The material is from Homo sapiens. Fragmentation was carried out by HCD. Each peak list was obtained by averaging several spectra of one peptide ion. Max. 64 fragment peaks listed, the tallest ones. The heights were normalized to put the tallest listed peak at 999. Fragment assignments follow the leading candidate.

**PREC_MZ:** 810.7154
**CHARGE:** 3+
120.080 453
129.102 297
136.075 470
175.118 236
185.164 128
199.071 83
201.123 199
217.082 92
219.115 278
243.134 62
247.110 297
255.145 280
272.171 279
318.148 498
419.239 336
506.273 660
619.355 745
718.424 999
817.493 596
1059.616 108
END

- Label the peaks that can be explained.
  m/z 175.12: y1
m/z 272.17: y2
m/z 419.24: y3
m/z 506.27: y4
m/z 619.36: y5
m/z 718.42: y6
m/z 817.49: y7
m/z 1059.62: y9
m/z 247.11: b2
m/z 318.15: b3
m/z 255.15: y2-NH3
m/z 219.12: a2
m/z 199.07: int. SE-H2O
m/z 201.12: int. LS
m/z 217.08: int. SE
m/z 243.13: int. EL
m/z 120.08: imm F

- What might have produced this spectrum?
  {"M(ox)VAWSSSENM(ox)SEELVVLSFPR": 0.99}

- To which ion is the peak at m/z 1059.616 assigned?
  The peak at m/z 1059.616 comes from y9, that is, the last 9 residues (ELVVLSFPR), charge 1+.

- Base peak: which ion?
  At m/z 718.424 the ion is y6, which denotes the last 6 residues (VLSFPR), charge 1+.

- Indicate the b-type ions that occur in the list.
  b2 and b3.